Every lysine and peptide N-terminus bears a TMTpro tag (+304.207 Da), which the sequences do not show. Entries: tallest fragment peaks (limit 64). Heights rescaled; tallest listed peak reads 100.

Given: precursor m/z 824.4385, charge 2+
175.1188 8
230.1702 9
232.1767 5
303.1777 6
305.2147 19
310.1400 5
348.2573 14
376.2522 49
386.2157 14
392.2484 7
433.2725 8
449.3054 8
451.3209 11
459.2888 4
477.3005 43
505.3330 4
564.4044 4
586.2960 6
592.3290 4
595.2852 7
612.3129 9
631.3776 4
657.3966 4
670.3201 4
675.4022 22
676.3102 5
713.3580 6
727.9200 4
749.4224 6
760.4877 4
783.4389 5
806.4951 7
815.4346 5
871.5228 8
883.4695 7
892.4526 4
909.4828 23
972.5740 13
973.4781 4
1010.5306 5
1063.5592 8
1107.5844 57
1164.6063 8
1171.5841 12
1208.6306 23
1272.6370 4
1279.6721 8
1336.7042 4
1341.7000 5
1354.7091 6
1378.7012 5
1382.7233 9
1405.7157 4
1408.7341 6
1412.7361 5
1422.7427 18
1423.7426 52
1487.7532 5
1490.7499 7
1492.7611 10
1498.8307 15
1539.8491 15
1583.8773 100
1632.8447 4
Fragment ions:
y1 +R	175.1188
y2 +Q	303.1777
y5 +PEM[+15.9949]	676.3102
y8 +PVT	973.4781
y10 +PT	1171.5841
y10^2	586.2960
y11 +T	1272.6370
b1 +A	376.2522
b2 +T	477.3005
b4 +PT	675.4022
b6 +PV	871.5228
b7 +T	972.5740
y3-CH4SO	386.2157
y5-CH4SO	612.3129
y6-CH4SO	713.3580
y8-CH4SO	909.4828
y9-CH4SO	1010.5306
y10-CH4SO	1107.5844
y11-CH4SO	1208.6306
b2-H2O	459.2888
b4-H2O	657.3966
a1	348.2573
a2	449.3054
precursor-H2O^2	815.4346
tag ion	305.2147
Assignment: ATPTPVTPEM[+15.9949]QR
Est. probability: 99%
Modifications: oxidation on M10
Formula: C64[13C]7H119N17[15N]2O23S
Monoisotopic mass: 1646.8622 Da
Mass error: +0.1 ppm
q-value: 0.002
Residues whose order the peaks leave open: P3-T4, P5-V6, P8-M10

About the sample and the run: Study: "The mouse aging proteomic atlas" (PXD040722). Sample species: Mus musculus. The sample: strain: C57BL/6J; genotype: wild type; mixed in run: ages 6, 15, 24 and 30 months. The proteins had been digested by trypsin. Acquisition instrument: Orbitrap Fusion Lumos.